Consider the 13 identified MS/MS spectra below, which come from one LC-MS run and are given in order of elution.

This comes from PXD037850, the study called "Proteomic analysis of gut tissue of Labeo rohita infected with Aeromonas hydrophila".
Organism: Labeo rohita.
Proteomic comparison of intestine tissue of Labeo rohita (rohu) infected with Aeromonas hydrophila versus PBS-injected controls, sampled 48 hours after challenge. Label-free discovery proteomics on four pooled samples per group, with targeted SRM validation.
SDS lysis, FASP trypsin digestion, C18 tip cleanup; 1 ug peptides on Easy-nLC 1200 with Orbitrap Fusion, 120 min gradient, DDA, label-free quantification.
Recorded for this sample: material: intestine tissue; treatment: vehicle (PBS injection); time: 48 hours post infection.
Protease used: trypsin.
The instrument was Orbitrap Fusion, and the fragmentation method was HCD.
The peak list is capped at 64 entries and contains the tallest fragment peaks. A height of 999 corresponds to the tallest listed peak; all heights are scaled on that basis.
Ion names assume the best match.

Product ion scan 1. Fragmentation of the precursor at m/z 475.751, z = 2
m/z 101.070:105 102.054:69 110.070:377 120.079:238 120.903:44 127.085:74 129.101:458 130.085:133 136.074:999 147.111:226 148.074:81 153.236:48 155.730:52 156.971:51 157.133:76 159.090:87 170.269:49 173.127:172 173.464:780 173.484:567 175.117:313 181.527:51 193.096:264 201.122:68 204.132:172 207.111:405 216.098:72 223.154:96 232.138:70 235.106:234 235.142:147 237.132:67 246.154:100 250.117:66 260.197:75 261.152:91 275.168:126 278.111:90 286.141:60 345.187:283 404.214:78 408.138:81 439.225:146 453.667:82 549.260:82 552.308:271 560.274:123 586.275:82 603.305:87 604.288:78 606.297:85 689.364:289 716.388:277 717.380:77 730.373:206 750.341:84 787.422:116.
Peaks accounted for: 147.111: y(1), 204.132: y(2), 275.168: y(3), 404.214: y(4), 603.305: y(6), 716.388: y(7), 787.422: y(8), 235.106: b(2), 129.101: y(1)-H2O, 130.085: y(1)-NH3, 586.275: y(6)-NH3, 207.111: a(2), 101.070: immonium Q, 102.054: immonium E, 136.074: immonium Y
Sequences that fit:
#1 YALQAEAGK: high, 99%
Molecular formula: C42H67N11O14; Theoretical neutral mass: 949.4869 Da; Bond coverage: 7 of 8; Order not shown by the fragments: Q4-A5

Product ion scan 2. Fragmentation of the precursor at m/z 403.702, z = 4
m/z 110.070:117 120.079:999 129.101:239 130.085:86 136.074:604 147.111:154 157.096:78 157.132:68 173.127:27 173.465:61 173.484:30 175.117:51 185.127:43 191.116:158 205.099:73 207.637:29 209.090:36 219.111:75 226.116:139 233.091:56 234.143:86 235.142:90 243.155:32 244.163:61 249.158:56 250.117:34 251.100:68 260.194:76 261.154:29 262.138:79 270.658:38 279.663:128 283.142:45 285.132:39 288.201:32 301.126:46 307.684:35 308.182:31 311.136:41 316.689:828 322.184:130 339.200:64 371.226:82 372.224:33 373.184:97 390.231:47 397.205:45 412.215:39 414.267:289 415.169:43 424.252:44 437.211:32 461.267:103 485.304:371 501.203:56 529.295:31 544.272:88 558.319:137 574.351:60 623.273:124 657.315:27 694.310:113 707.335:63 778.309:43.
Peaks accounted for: 147.111: y(1), 262.138: y(2), 390.231: y(3), 461.267: y(4), 558.319: y(5), 279.663: y(5)++, 129.101: y(1)-H2O, 130.085: y(1)-NH3, 372.224: y(3)-H2O, 270.658: y(5)-H2O++, 373.184: b(3)-H2O, 249.158: a(2), 412.215: internal DPAK, 415.169: internal NYH, 501.203: internal HFTD, 110.070: immonium H, 120.079: immonium F, 136.074: immonium Y
Sequences that fit:
#1 LYNYHFTDPAKDK: fairly high, 90%
Molecular formula: C75H106N18O22; Theoretical neutral mass: 1610.7729 Da; Bond coverage: 5 of 12; Order not shown by the fragments: L1-D8

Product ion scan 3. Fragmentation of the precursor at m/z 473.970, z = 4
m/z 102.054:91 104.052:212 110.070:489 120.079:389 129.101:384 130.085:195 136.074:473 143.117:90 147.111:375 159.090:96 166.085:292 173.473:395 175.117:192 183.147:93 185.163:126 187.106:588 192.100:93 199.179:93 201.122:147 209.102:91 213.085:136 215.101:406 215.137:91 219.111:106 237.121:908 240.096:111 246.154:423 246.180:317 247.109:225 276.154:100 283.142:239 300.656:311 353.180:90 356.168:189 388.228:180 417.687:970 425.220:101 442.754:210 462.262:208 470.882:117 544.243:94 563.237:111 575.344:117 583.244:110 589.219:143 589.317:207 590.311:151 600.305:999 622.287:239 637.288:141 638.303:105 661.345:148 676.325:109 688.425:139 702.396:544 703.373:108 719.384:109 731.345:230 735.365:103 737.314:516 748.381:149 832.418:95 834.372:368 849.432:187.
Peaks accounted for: 147.111: y(1), 246.180: y(2), 590.311: y(6), 661.345: y(7), 748.381: y(8), 544.243: y(11)++, 637.288: y(12)++, 470.882: y(13)+++, 129.101: y(1)-H2O, 130.085: y(1)-NH3, 731.345: y(8)-NH3, 247.109: b(2)-H2O, 237.121: a(2), 356.168: internal FAH, 102.054: immonium E, 110.070: immonium H, 120.079: immonium F, 136.074: immonium Y, 159.090: immonium W
Sequences that fit:
#1 TYFAHWSDHSAGSAEVK: fairly high, 90%
Molecular formula: C85H117N23O27; Theoretical neutral mass: 1891.8489 Da; Bond coverage: 8 of 16; Order not shown by the fragments: T1-A4, S7-H9, G12-E15

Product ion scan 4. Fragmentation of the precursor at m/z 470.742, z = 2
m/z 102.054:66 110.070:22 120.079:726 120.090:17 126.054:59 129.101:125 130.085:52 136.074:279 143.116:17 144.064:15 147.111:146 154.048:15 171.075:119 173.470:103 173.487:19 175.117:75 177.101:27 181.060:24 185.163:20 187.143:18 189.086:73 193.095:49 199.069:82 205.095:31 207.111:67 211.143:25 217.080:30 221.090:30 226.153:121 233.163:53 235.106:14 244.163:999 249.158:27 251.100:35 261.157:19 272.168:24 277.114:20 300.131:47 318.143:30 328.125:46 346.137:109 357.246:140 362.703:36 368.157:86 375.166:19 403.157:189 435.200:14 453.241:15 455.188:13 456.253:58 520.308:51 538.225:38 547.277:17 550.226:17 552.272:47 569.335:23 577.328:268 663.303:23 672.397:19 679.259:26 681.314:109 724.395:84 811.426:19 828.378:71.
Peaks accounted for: 147.111: y(1), 244.163: y(2), 357.246: y(3), 520.308: y(4), 577.328: y(5), 724.395: y(6), 362.703: y(6)++, 811.426: y(7), 217.080: b(2), 129.101: y(1)-H2O, 130.085: y(1)-NH3, 226.153: y(2)-H2O, 199.069: b(2)-H2O, 346.137: b(3)-H2O, 403.157: b(4)-H2O, 102.054: a(1), 189.086: a(2), 177.101: internal FG-CO, 193.095: internal GY-CO, 205.095: internal FG, 207.111: internal SF-CO, 211.143: internal IP, 221.090: internal GY, 235.106: internal SF, 368.157: internal FGY, 455.188: internal SFGY, 120.079: immonium F, 136.074: immonium Y
Sequences that fit:
#1 ESFGYIPK: high, 99%
Molecular formula: C45H65N9O13; Theoretical neutral mass: 939.4702 Da; Bond coverage: 7 of 7; Order not shown by the fragments: none

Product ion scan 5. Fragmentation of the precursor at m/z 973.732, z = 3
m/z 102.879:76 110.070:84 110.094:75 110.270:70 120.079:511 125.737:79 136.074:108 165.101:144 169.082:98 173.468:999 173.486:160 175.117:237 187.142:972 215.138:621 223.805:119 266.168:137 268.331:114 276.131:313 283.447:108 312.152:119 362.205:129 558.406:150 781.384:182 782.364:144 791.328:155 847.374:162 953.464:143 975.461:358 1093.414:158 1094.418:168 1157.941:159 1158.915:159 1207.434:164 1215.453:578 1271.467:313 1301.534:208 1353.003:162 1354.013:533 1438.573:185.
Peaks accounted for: 175.117: y(1), 781.384: y(6), 1301.534: y(11), 1438.573: y(12), 1093.414: y(19)++, 1157.941: y(20)++, 1215.453: y(21)++, 1353.003: y(23)++, 215.138: b(2), 362.205: b(3), 187.142: a(2), 276.131: internal FQ, 110.070: immonium H, 120.079: immonium F, 136.074: immonium Y
Sequences that fit:
#1 TLFQDEDDDEMAAHSTC(cam)GDSEYNLR: fairly high, 90%
Molecular formula: C118H175N33O50S2; Theoretical neutral mass: 2918.1607 Da; Bond coverage: 9 of 24; Order not shown by the fragments: T1-L2, D7-A13, S15-D19, S20-L24

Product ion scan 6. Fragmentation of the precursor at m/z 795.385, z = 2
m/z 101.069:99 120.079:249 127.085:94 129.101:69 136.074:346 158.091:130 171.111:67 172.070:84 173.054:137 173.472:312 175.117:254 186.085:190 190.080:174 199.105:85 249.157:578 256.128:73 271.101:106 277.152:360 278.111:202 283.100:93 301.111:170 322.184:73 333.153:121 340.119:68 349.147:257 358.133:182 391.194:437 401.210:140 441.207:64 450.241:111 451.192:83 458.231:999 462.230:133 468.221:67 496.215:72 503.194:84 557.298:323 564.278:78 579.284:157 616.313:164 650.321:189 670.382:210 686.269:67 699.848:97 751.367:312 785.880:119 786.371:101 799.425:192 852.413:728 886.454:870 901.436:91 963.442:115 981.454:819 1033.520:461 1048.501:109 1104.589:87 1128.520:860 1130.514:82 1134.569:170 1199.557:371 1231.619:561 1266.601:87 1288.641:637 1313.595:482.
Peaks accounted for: 175.117: y(1), 322.184: y(2), 450.241: y(3), 579.284: y(4), 650.321: y(5), 751.367: y(6), 852.413: y(7), 981.454: y(8), 1128.520: y(9), 1199.557: y(10), 1313.595: y(11), 277.152: b(2), 391.194: b(3), 462.230: b(4), 158.091: y(1)-NH3, 963.442: y(8)-H2O, 249.157: a(2), 786.371: parent-H2O++, 186.085: internal NA, 278.111: internal YN, 333.153: internal NAF, 349.147: internal YNA, 496.215: internal YNAF, 101.069: immonium Q, 120.079: immonium F, 136.074: immonium Y
Sequences that fit:
#1 IYNAFETTAEQFR: high, 99%
Molecular formula: C72H104N18O23; Theoretical neutral mass: 1588.7522 Da; Bond coverage: 11 of 12; Order not shown by the fragments: I1-Y2
Another precursor seems to contribute: DGQGPTFSELVGPER [z=2] - 173.054: b(2), 301.111: b(3), 358.133: b(4), 401.210: y(3), 458.231: y(4), 557.298: y(5), 670.382: y(6), 799.425: y(7), 886.454: y(8), 1033.520: y(9), 1134.569: y(10), 1231.619: y(11), 1288.641: y(12)

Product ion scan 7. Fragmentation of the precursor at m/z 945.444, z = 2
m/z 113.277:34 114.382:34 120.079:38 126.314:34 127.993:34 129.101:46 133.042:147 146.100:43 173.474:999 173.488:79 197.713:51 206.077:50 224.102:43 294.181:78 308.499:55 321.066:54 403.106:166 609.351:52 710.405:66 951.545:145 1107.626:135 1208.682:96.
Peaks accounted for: 294.181: y(2), 609.351: y(5), 710.405: y(6), 951.545: y(8), 1107.626: y(10), 1208.682: y(11), 129.101: y(1)-H2O, 403.106: b(3)-H2O, 120.079: immonium F, 133.042: immonium C(cam)
Sequences that fit:
#1 EMC(cam)C(cam)TTGVLQTTTLFK: fairly high, 90%
Molecular formula: C79H132N20O27S3; Theoretical neutral mass: 1888.8733 Da; Bond coverage: 6 of 15; Order not shown by the fragments: E1-T5, G7-V8, L9-Q10, T12-L14, F15-K16

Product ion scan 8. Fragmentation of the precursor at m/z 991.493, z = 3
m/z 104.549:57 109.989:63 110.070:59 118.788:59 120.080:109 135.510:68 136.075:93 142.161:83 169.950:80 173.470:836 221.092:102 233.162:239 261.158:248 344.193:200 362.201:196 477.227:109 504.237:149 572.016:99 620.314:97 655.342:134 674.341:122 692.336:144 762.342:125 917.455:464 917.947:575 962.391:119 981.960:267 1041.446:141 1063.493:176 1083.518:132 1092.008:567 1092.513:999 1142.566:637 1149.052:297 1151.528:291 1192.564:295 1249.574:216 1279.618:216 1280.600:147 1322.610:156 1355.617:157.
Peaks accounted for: 504.237: y(6), 674.341: y(8), 1142.566: y(14), 1279.618: y(15), 917.455: y(21)++, 981.960: y(22)++, 1063.493: y(23)++, 1092.008: y(24)++, 1249.574: y(27)++, 261.158: b(2), 362.201: b(3), 1083.518: y(24)-NH3++, 344.193: b(3)-H2O, 233.162: a(2), 477.227: internal FTLD, 110.070: immonium H, 120.080: immonium F, 136.075: immonium Y, 1092.513: y(24)++ isotope
Sequences that fit:
#1 LFTLDSLGYEPESAAVHPGGGTVAVGGADGK: fairly high, 90%
Molecular formula: C131H202N34O45; Theoretical neutral mass: 2971.4563 Da; Bond coverage: 11 of 30; Order not shown by the fragments: L1-F2, D5-L7, P11-V16, P18-V23, A24-V25, G26-K31

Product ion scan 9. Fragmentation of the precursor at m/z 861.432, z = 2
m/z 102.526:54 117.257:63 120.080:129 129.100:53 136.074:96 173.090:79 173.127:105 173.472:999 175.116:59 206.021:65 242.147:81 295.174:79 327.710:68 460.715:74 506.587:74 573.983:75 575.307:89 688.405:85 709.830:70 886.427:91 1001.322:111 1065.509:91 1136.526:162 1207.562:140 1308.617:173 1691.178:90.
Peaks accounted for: 575.307: y(7), 688.405: y(8), 1065.509: y(11), 1136.526: y(12), 1207.562: y(13), 1308.617: y(14), 173.090: b(2), 129.100: y(1)-H2O, 709.830: y(15)-H2O++
Sequences that fit:
#1 TAIQTAAMDMLGGSGIGK: fairly high, 90%
Molecular formula: C71H124N20O25S2; Theoretical neutral mass: 1720.8488 Da; Bond coverage: 7 of 17; Order not shown by the fragments: T1-A2, I3-Q4, M8-M10, G12-K18

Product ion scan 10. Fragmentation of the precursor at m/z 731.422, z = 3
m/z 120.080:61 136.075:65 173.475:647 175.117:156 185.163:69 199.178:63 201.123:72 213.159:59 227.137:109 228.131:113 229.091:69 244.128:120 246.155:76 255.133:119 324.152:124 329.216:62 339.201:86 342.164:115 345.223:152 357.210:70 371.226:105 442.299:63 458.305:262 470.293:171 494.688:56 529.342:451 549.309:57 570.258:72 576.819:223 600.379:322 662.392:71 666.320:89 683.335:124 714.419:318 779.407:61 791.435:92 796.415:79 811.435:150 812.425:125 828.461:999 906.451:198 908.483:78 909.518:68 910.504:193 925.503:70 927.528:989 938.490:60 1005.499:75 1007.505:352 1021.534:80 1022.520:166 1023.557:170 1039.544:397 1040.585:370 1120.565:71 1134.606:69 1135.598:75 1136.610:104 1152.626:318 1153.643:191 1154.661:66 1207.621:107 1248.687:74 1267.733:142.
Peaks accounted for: 175.117: y(1), 246.155: y(2), 345.223: y(3), 458.305: y(4), 529.342: y(5), 600.379: y(6), 714.419: y(7), 828.461: y(8), 927.528: y(9), 1267.733: y(12), 244.128: b(3), 357.210: b(4), 470.293: b(5), 812.425: b(9), 925.503: b(10), 1039.544: b(11), 1152.626: b(12), 811.435: y(8)-NH3, 910.504: y(9)-NH3, 339.201: b(4)-H2O, 908.483: b(10)-NH3, 1021.534: b(11)-H2O, 1022.520: b(11)-NH3, 1134.606: b(12)-H2O, 1135.598: b(12)-NH3, 1248.687: b(13)-NH3, 329.216: a(4), 442.299: a(5), 185.163: internal LV-CO, 201.123: internal SL, 213.159: internal LV, 228.131: internal LN, 229.091: internal NN, 371.226: internal GSLL, 1136.610: b(12)-NH3 isotope
Sequences that fit:
#1 VGSLLGNNGLNLLVNNAAIVAR: high, 99%
Molecular formula: C95H166N30O29; Theoretical neutral mass: 2191.2437 Da; Bond coverage: 16 of 21; Order not shown by the fragments: V1-S3, G6-G9

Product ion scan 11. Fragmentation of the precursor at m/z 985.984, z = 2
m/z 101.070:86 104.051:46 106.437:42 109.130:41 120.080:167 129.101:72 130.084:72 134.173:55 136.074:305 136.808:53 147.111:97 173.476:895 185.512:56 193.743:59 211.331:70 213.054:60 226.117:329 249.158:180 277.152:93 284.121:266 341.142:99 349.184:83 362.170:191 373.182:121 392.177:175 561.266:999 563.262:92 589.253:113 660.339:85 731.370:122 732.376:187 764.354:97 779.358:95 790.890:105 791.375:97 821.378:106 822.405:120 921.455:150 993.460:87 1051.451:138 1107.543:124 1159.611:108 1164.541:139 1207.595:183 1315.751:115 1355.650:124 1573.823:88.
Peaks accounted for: 147.111: y(1), 349.184: y(3), 561.266: y(5), 660.339: y(6), 731.370: y(7), 1207.595: y(11), 277.152: b(2), 392.177: b(3), 764.354: b(6), 129.101: y(1)-H2O, 130.084: y(1)-NH3, 249.158: a(2), 284.121: internal PDA, 341.142: internal DPQ, 373.182: internal PQF, 589.253: internal PQFTD, 101.070: immonium Q, 104.051: immonium M, 120.080: immonium F, 136.074: immonium Y
Sequences that fit:
#1 YLDPQFTDFIAVPDAMK: high, 99%
Molecular formula: C92H135N19O27S; Theoretical neutral mass: 1969.9496 Da; Bond coverage: 8 of 16; Order not shown by the fragments: Y1-L2, P4-F6, T7-I10, P13-D14, A15-M16

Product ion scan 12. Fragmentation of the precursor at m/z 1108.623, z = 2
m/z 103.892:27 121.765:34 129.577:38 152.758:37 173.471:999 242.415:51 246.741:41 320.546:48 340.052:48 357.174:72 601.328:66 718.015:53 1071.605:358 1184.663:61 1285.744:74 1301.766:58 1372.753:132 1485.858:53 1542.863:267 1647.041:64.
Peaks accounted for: 601.328: y(5), 1071.605: y(9), 1285.744: y(11), 1372.753: y(12), 1485.858: y(13), 1542.863: y(14)
Sequences that fit:
#1 WTTTAIGLSTIPFIITPIDR: fairly high, 90%
Molecular formula: C104H166N24O29; Theoretical neutral mass: 2215.2253 Da; Bond coverage: 6 of 19; Order not shown by the fragments: W1-I6, T10-I11, P12-I15, T16-R20

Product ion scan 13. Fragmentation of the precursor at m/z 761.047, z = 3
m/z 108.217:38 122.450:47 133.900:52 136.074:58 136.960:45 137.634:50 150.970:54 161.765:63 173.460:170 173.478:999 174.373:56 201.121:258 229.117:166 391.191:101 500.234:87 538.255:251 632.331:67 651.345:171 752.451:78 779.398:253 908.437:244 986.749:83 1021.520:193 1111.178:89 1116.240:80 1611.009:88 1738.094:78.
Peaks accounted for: 391.191: y(3), 538.255: y(4), 651.345: y(5), 779.398: y(6), 908.437: y(7), 1021.520: y(8), 229.117: b(2), 500.234: b(5), 201.121: a(2)
Sequences that fit:
#1 DLGDVSTLADSSVIEQLFESR: fairly high, 90%
Molecular formula: C97H157N25O38; Theoretical neutral mass: 2280.1121 Da; Bond coverage: 8 of 20; Order not shown by the fragments: D1-L2, G3-V5, S6-V13, E19-R21